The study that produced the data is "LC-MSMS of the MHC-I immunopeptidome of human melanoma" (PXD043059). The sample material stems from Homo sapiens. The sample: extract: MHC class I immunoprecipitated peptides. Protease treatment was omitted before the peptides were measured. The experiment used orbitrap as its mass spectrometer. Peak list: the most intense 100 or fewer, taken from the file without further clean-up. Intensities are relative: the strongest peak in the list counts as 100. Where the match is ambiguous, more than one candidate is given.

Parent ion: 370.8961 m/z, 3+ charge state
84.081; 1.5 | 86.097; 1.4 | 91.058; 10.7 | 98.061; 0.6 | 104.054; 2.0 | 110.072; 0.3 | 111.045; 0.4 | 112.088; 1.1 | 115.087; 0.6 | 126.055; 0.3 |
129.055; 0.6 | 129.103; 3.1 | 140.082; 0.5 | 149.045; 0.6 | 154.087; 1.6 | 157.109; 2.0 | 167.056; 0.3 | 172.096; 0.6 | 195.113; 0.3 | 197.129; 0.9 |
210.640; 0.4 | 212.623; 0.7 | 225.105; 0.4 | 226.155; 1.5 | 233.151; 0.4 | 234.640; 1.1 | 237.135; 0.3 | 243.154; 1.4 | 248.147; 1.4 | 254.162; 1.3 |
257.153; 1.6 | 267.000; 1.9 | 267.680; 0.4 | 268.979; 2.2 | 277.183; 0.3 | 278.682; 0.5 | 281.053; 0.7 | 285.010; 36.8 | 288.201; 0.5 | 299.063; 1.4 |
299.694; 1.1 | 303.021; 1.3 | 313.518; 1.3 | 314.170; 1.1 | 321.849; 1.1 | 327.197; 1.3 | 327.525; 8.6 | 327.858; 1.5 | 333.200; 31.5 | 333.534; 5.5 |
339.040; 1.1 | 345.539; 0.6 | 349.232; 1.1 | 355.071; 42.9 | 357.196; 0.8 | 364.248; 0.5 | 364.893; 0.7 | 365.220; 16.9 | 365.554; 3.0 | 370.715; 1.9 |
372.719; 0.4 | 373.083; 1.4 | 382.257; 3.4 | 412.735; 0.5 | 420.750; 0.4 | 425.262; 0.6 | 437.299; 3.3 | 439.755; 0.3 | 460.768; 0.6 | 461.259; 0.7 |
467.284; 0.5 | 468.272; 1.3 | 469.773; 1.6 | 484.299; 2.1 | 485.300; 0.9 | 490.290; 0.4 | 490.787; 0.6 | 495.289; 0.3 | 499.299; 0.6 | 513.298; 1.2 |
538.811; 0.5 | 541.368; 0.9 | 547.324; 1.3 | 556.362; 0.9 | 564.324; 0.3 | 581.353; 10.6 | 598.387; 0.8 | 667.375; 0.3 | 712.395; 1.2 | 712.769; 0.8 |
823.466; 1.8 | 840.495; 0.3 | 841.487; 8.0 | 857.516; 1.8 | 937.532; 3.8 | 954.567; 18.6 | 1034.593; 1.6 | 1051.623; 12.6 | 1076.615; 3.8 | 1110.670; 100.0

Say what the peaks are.
p+ at 1110.670 | y8+ at 954.567 | y5-NH3+ at 581.353 | b3+ at 382.257 | y4-NH3+ at 484.299 | imm. M at 104.054 | y7+ at 857.516 | b4++ at 257.153 | imm. K-NH3 at 84.081 | b4-H2O++ at 248.147 | imm. L/I at 86.097 | b2+ at 254.162 | y6-NH3+ at 712.395 | b4+ at 513.298 | imm. R-NH3 at 112.088 | y5++ at 299.694 | a4+ at 485.300 | p-H2O+++ at 364.893 | b3-H2O+ at 364.248 | y2+ at 288.201 | b8++ at 490.290 | y7-NH3++ at 420.750 | b2-NH3+ at 237.135 | b6+ at 667.375 | y7-NH3+ at 840.495 | b4-H2O+ at 495.289

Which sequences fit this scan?
1) RPKMPGRRL - near certain

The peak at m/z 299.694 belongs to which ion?
Assignment for m/z 299.694: y5++, i.e. the last 5 residues (PGRRL), charge 2+.

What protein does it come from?
CD2-associated protein (CD2AP, Q9Y5K6), residues 493 to 501.